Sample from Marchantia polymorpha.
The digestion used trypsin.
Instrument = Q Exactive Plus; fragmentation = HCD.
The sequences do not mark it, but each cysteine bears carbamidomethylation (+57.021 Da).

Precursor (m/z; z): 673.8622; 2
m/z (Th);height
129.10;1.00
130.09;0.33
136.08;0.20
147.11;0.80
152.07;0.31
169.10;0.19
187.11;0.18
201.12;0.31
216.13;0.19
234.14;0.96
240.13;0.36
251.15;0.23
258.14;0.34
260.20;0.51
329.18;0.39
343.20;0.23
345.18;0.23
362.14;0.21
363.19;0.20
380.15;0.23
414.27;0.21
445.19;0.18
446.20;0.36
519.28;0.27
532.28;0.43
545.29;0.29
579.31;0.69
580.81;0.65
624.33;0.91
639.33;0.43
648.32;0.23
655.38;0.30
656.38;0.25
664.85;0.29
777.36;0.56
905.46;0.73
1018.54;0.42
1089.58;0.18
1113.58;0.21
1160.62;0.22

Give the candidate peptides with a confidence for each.
VSAALKEEGVESK
Match confidence: high, 99%
Competing matches: none found

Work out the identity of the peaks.
129.10 y1-18
234.14 y2
624.33 y12(2+)
147.11 y1
905.46 y8
580.81 y11(2+)
777.36 y7
1018.54 y9
329.18 b4
240.13 b3-18
258.14 b3
130.09 y1-17
545.29 y10(2+)
664.85 p-18(2+)
519.28 y5
648.32 y6
343.20 internal-SAAL
345.18 y3-18
1160.62 y11
1113.58 b11
363.19 y3
216.13 y2-18
169.10 b2-18
1089.58 y10
187.11 b2

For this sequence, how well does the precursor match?
The error is +0.7 ppm, given a calculated m/z of 673.8617.

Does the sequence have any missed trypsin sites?
After K6; 1 in total.